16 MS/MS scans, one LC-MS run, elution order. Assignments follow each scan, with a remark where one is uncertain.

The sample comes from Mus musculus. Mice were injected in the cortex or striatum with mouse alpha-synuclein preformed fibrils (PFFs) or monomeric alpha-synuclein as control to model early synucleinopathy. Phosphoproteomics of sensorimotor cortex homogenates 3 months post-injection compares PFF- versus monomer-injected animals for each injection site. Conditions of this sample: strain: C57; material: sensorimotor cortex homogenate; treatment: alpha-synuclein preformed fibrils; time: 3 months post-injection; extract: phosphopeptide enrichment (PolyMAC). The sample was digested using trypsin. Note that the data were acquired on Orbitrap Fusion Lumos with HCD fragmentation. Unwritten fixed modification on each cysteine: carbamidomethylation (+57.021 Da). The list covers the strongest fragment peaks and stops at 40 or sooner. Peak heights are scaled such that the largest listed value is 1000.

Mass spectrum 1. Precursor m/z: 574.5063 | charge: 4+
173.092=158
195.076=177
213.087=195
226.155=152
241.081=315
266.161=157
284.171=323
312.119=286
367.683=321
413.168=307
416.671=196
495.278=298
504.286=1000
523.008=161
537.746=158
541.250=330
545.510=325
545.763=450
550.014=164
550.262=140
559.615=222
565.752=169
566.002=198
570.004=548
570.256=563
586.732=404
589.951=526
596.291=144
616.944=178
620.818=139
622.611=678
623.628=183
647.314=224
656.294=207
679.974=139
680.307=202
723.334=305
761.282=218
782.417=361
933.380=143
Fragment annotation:
m/z 284.17: y2+
m/z 782.42: y6+
m/z 504.29: y8++
m/z 723.33: y11++
m/z 622.61: y14+++
m/z 656.29: y15+++
m/z 679.97: y16+++
m/z 266.16: y2-H2O+
m/z 495.28: y8-H2O++
m/z 241.08: b2-NH3+
m/z 312.12: b3-NH3+
m/z 413.17: b4-NH3+
m/z 416.67: b7-H2O++
m/z 550.01: precursor-H3PO4++++
m/z 570.00: precursor-H2O++++
m/z 570.26: precursor-NH3++++
m/z 173.09: internal AT
m/z 226.16: internal PK
m/z 550.26: precursor-H3PO4++++ iso1
m/z 680.31: y16+++ iso1
Proposed peptides: {"QEATPRS[+79.9663]PCT[+79.9663]PKEQQLHK": "60%", "QEAT[+79.9663]PRS[+79.9663]PCTPKEQQLHK": "20%", "QEAT[+79.9663]PRSPCT[+79.9663]PKEQQLHK": "10%"}
Too few site-determining ions to place the modification firmly.

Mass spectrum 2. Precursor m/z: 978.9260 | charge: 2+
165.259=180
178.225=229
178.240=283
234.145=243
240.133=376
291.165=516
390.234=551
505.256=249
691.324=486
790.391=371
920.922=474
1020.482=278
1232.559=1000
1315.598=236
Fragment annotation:
m/z 234.15: y2+
m/z 291.17: y3+
m/z 390.23: y4+
m/z 505.26: y5+
m/z 691.32: y7+
m/z 790.39: y8+
m/z 1020.48: y10+
m/z 1232.56: y12+
m/z 1315.60: y13-H3PO4+
m/z 240.13: b2-H2O+
Proposed peptides: {"EKGQTT[+79.9663]PDTEVADDVGSK": "90%", "EKGQT[+79.9663]TPDTEVADDVGSK": "10%"}
Too few site-determining ions to place the modification firmly.
PTMs: phosphorylation on T6
Molecular formula: C76H126N21O37P

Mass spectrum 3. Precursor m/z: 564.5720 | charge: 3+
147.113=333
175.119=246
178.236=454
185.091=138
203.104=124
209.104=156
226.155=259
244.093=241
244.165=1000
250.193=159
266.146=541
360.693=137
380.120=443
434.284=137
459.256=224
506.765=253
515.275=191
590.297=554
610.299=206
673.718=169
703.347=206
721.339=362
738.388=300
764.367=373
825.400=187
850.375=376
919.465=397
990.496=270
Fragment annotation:
m/z 147.11: y1+
m/z 244.17: y2+
m/z 459.26: y4+
m/z 590.30: y5+
m/z 721.34: y6+
m/z 850.38: y7+
m/z 226.16: y2-H2O+
m/z 244.09: b3-H3PO4+
Proposed peptides: {"SS[+79.9663]SKGSVEEMMSQPK": "30%", "S[+79.9663]SSKGSVEEMMSQPK": "30%", "SSS[+79.9663]KGSVEEMMSQPK": "25%", "SSSKGS[+79.9663]VEEMMSQPK": "10%"}
Too few site-determining ions to place the modification firmly.

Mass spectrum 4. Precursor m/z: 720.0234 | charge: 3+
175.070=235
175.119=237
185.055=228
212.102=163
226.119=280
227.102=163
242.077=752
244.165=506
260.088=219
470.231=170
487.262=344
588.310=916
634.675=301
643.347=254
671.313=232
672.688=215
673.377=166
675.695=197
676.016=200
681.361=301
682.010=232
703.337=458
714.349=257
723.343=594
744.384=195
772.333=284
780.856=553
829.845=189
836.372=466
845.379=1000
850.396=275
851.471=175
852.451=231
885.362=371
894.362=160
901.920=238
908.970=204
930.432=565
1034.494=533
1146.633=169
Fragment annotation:
m/z 244.17: y2+
m/z 744.38: y13++
m/z 682.01: y18+++
m/z 212.10: b2+
m/z 845.38: y7-NH3+
m/z 851.47: y8-H3PO4+
m/z 908.97: b17-H3PO4++
m/z 714.35: precursor-NH3+++
Proposed peptides: {"NPEDKSPQLSLSPRPTS[+79.9663]PK": "50%", "NPEDKSPQLSLS[+79.9663]PRPTSPK": "5%", "other": "45%"}
Too few site-determining ions to place the modification firmly.

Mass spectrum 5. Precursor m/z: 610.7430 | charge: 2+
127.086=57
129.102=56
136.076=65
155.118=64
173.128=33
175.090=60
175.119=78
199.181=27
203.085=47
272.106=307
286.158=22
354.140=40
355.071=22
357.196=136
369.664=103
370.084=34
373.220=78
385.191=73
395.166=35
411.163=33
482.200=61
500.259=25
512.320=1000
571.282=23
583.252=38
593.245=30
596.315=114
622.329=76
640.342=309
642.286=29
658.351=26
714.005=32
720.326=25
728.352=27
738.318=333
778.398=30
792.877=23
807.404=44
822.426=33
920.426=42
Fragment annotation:
m/z 175.12: y1+
m/z 373.22: y3+
m/z 738.32: y6+
m/z 369.66: y6++
m/z 203.09: b2+
m/z 370.08: b3+
m/z 640.34: y6-H3PO4+
m/z 920.43: y8-H3PO4+
m/z 272.11: b3-H3PO4+
m/z 385.19: b4-H3PO4+
m/z 175.09: a2+
Proposed peptides: {"AMS[+79.9663]IPTS[+79.9663]PTR": "85%", "AMS[+79.9663]IPT[+79.9663]SPTR": "10%"}
Too few site-determining ions to place the modification firmly.
PTMs: phosphorylation on S3 and phosphorylation on S7
Molecular formula: C44H79N13O21P2S

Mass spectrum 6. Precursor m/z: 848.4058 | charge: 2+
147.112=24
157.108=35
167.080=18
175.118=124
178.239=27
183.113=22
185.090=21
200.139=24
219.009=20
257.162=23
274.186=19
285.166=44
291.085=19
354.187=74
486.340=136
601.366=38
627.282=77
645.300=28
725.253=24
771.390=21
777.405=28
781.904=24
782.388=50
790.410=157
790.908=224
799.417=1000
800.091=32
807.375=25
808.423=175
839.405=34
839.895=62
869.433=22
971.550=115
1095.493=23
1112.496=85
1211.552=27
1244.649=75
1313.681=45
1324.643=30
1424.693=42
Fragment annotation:
m/z 175.12: y1+
m/z 274.19: y2+
m/z 486.34: y4+
m/z 601.37: y5+
m/z 971.55: y8+
m/z 1244.65: y11+
m/z 285.17: b2+
m/z 725.25: b6+
m/z 157.11: y1-H2O+
m/z 257.16: y2-NH3+
m/z 1313.68: y12-H3PO4+
m/z 354.19: b3-H3PO4+
m/z 627.28: b6-H3PO4+
m/z 1112.50: b10-H3PO4+
m/z 1211.55: b11-H3PO4+
m/z 1324.64: b12-H3PO4+
m/z 799.42: precursor-H3PO4++
m/z 839.41: precursor-H2O++
m/z 839.90: precursor-NH3++
Proposed peptides: {"RQS[+79.9663]GTDLQEDVIVR": "98%"}
PTMs: phosphorylation on S3
Molecular formula: C66H115N22O28P

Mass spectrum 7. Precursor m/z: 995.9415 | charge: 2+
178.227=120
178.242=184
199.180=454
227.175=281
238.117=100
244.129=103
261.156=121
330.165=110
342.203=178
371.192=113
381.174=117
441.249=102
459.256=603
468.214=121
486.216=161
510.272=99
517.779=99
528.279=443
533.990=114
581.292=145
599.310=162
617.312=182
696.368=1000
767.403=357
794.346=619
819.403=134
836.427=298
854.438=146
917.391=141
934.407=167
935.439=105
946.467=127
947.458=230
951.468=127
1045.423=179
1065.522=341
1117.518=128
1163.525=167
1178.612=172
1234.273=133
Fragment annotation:
m/z 261.16: y2+
m/z 459.26: y4+
m/z 794.35: y7+
m/z 227.18: b2+
m/z 342.20: b3+
m/z 617.31: b6+
m/z 244.13: y2-NH3+
m/z 441.25: y4-H2O+
m/z 528.28: y5-H3PO4+
m/z 696.37: y7-H3PO4+
m/z 767.40: y8-H3PO4+
m/z 854.44: y9-H3PO4+
m/z 934.41: y9-H2O+
m/z 1163.53: y11-H3PO4+
m/z 599.31: b6-H2O+
m/z 199.18: a2+
m/z 330.17: internal LDT
Proposed peptides: {"ILDTSSLT[+79.9663]QSAPAS[+79.9663]PTNK": "85%", "ILDTSS[+79.9663]LTQSAPAS[+79.9663]PTNK": "5%", "ILDTSSLTQS[+79.9663]APAS[+79.9663]PTNK": "5%"}
Too few site-determining ions to place the modification firmly.
PTMs: phosphorylation on T8 and phosphorylation on S14
Molecular formula: C77H133N21O36P2

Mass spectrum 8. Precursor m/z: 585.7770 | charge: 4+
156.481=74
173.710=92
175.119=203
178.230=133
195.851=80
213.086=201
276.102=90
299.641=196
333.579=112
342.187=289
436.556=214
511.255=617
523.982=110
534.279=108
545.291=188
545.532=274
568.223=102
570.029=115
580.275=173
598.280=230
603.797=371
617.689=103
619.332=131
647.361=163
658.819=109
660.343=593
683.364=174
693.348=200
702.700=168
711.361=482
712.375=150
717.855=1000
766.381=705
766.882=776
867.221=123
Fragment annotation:
m/z 580.28: y6+
m/z 603.80: y12++
m/z 660.34: y13++
m/z 717.86: y14++
m/z 766.38: y15++
m/z 511.26: y15+++
m/z 276.10: b2+
m/z 598.28: b5-H3PO4+
m/z 299.64: b5-H3PO4++
m/z 711.36: b6-H3PO4+
m/z 213.09: internal PD
m/z 766.88: y15++ iso1
Proposed peptides: {"M[+15.9949]QRPS[+79.9663]LPDLSRPNTASGTGMK": "90%"}
PTMs: oxidation on M1 and phosphorylation on S5
Molecular formula: C92H159N30O35PS2

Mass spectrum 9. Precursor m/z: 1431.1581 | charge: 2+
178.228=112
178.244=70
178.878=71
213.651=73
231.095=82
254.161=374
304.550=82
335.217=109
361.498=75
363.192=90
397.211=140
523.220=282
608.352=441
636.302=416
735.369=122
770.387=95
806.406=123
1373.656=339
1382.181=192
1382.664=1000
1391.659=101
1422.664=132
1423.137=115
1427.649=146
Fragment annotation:
m/z 363.19: y3+
m/z 523.22: y4+
m/z 636.30: y5+
m/z 735.37: y6+
m/z 806.41: y7+
m/z 1427.65: y12+
m/z 254.16: b2+
m/z 335.22: b3-H2O+
m/z 608.35: b6-H3PO4+
m/z 1382.18: precursor-H3PO4++
Proposed peptides: {"RPVSVS[+79.9663]PSSSQEISENQYAVICSEK": "70%", "RPVS[+79.9663]VSPSSSQEISENQYAVICSEK": "10%", "other": "20%"}
Too few site-determining ions to place the modification firmly.

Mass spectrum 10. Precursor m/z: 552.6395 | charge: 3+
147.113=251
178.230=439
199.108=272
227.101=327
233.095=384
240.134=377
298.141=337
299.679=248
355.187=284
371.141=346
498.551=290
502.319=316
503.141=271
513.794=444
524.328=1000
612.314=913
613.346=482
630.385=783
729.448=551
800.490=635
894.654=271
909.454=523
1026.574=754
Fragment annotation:
m/z 147.11: y1+
m/z 502.32: y4+
m/z 630.39: y5+
m/z 729.45: y6+
m/z 800.49: y7+
m/z 1026.57: y9+
m/z 513.79: y9++
m/z 613.35: y5-NH3+
m/z 371.14: b3-H2O+
m/z 612.31: b5-H2O+
m/z 355.19: b6-H2O++
m/z 909.45: b8-H2O+
m/z 233.10: a2+
m/z 199.11: internal PE-CO
m/z 227.10: internal PE
m/z 298.14: internal PEA
Proposed peptides: {"EMQKLPEAVQLIEK": "90%"}
PTMs: none
Molecular formula: C73H126N18O23S

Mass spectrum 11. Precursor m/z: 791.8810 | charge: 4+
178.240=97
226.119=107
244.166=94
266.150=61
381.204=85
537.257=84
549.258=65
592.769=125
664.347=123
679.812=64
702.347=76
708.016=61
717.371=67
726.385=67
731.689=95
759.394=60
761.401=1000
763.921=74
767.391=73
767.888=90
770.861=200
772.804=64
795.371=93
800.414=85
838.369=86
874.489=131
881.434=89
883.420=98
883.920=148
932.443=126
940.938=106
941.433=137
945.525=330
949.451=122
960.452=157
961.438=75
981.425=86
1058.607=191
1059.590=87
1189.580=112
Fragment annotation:
m/z 664.35: y6+
m/z 761.40: y7+
m/z 381.20: y7++
m/z 874.49: y8+
m/z 945.53: y9+
m/z 1058.61: y10+
m/z 763.92: y14++
m/z 800.41: b7+
m/z 960.45: b8+
m/z 549.26: b9++
m/z 592.77: b10++
m/z 679.81: b12++
m/z 770.86: b14-H3PO4++
m/z 883.42: b16-H3PO4++
m/z 940.94: b17-H3PO4++
m/z 932.44: a8+
m/z 767.39: precursor-H3PO4++++
m/z 226.12: internal PQ
m/z 883.92: b16-H3PO4++ iso1
m/z 941.43: b17-H3PO4++ iso1
Proposed peptides: {"SPRPQSFCHSSSIS[+79.9663]PQDKLALPGFSTPR": "80%", "SPRPQSFCHSSS[+79.9663]ISPQDKLALPGFSTPR": "5%", "other": "15%"}
Too few site-determining ions to place the modification firmly.

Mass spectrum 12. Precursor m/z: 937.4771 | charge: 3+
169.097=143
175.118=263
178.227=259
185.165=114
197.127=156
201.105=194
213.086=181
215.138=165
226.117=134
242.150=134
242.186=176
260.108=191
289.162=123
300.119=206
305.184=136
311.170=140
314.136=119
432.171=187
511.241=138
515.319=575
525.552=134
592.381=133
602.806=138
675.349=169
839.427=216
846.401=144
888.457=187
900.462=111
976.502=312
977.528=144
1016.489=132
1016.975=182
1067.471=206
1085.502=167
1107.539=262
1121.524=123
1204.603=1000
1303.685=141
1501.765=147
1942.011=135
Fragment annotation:
m/z 305.18: y3+
m/z 515.32: y5+
m/z 675.35: y6+
m/z 976.50: y9+
m/z 1204.60: y11+
m/z 602.81: y11++
m/z 1303.69: y12+
m/z 242.19: b2+
m/z 1121.52: b10+
m/z 592.38: b6-H3PO4+
m/z 432.17: internal STEN
Proposed peptides: {"IKS[+79.9663]PAISTENISSVVPMSTLCPLGTK": "85%", "other": "15%"}
PTMs: phosphorylation on S3
Molecular formula: C118H205N30O42PS2

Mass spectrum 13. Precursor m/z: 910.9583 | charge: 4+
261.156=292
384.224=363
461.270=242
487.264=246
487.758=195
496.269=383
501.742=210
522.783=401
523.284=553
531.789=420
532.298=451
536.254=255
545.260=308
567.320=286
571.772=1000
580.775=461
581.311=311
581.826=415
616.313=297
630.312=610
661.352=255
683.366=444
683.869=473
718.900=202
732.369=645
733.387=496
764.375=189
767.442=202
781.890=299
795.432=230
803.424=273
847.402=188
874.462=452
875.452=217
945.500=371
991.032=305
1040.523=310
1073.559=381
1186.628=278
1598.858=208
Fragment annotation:
m/z 261.16: y2+
m/z 461.27: y4+
m/z 661.35: y6+
m/z 803.42: y8+
m/z 874.46: y9+
m/z 945.50: y10+
m/z 1073.56: y11+
m/z 1186.63: y12+
m/z 764.38: b6+
m/z 501.74: b8++
m/z 545.26: b9++
m/z 580.78: b10++
m/z 630.31: b11++
m/z 781.89: b14++
m/z 1598.86: y16-NH3+
m/z 991.03: y20-H3PO4++
m/z 567.32: b5-H3PO4+
m/z 767.44: b7-H3PO4+
m/z 847.40: b7-H2O+
m/z 384.22: b7-H3PO4++
m/z 496.27: b9-H3PO4++
m/z 536.25: b9-H2O++
m/z 531.79: b10-H3PO4++
m/z 571.77: b10-H2O++
m/z 683.37: b13-H3PO4++
m/z 683.87: b13-H3PO4++ iso1
Proposed peptides: {"RILS[+79.9663]DVTHSAVFGVPAS[+79.9663]KSTQLLQAAAAEASLNK": "45%", "RILS[+79.9663]DVTHSAVFGVPASKS[+79.9663]TQLLQAAAAEASLNK": "35%", "RILS[+79.9663]DVTHSAVFGVPASKST[+79.9663]QLLQAAAAEASLNK": "15%"}
Too few site-determining ions to place the modification firmly.

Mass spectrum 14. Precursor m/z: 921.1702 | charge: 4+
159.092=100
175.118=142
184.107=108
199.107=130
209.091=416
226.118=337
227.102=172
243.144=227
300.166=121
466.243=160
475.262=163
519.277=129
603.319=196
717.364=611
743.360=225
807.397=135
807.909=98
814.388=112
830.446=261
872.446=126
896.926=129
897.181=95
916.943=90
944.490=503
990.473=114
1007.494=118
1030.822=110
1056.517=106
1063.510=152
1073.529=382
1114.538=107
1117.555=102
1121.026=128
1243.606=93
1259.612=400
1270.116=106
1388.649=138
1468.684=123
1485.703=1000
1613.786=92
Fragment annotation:
m/z 175.12: y1+
m/z 475.26: y4+
m/z 603.32: y5+
m/z 717.36: y6+
m/z 830.45: y7+
m/z 944.49: y8+
m/z 1073.53: y9+
m/z 1259.61: y10+
m/z 1388.65: y11+
m/z 1485.70: y12+
m/z 743.36: y12++
m/z 1613.79: y13+
m/z 807.40: y13++
m/z 1063.51: y17++
m/z 1121.03: y18++
m/z 1270.12: y21++
m/z 243.14: b2+
m/z 300.17: b3+
m/z 1056.52: y9-NH3+
m/z 1468.68: y12-NH3+
m/z 226.12: b2-NH3+
m/z 466.24: b5-H3PO4+
m/z 199.11: internal PE-CO
m/z 209.09: internal PE-H2O
m/z 227.10: internal PE
m/z 159.09: immonium W
Proposed peptides: {"NKGPS[+79.9663]PVS[+79.9663]SEGIKDFFSMKPEWENLNQSNVR": "50%", "NKGPS[+79.9663]PVSS[+79.9663]EGIKDFFSMKPEWENLNQSNVR": "40%"}
Too few site-determining ions to place the modification firmly.

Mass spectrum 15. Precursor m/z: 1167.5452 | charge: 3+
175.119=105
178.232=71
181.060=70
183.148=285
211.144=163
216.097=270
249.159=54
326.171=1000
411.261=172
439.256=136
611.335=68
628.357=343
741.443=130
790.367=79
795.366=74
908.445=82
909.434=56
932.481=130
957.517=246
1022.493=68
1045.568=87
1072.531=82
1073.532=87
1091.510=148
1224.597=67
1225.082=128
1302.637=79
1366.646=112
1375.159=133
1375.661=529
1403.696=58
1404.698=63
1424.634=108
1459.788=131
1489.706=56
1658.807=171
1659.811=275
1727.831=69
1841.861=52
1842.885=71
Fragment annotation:
m/z 175.12: y1+
m/z 628.36: y5+
m/z 741.44: y6+
m/z 957.52: y8+
m/z 1302.64: y11+
m/z 1403.70: y12+
m/z 1658.81: y15+
m/z 216.10: b2+
m/z 611.34: y5-NH3+
m/z 1727.83: y16-H3PO4+
m/z 1841.86: y17-H3PO4+
m/z 1224.60: y22-H3PO4++
m/z 1375.16: y25-H3PO4++
m/z 326.17: internal PID
m/z 439.26: internal PIDI
m/z 1404.70: y12+ iso1
m/z 1659.81: y15+ iso1
Proposed peptides: {"SQPIDIPGFPVCHLNS[+79.9663]PGTTTEDSELPGWLR": "90%"}
PTMs: phosphorylation on S16
Molecular formula: C151H231N40O52PS

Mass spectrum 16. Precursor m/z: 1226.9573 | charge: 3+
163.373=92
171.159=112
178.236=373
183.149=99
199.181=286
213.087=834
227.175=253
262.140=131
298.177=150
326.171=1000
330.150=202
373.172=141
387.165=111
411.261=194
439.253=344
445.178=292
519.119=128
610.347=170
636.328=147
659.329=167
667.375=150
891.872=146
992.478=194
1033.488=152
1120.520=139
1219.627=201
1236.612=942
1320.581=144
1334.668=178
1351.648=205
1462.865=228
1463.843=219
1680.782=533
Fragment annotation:
m/z 262.14: y2+
m/z 992.48: y10+
m/z 1236.61: y12+
m/z 1351.65: y13+
m/z 1680.78: y16+
m/z 227.18: b2+
m/z 1033.49: b9+
m/z 1334.67: b12+
m/z 659.33: b12-NH3++
m/z 1462.87: b14-H3PO4+
m/z 199.18: a2+
m/z 326.17: internal LPD
m/z 330.15: internal PMT
m/z 373.17: internal SDAV
m/z 439.25: internal LLPD
m/z 445.18: internal PMTD
Proposed peptides: {"LIEGLKS[+79.9663]PDTSLLLPDLLPMTDPFGSTSDAVIDK": "80%", "other": "20%"}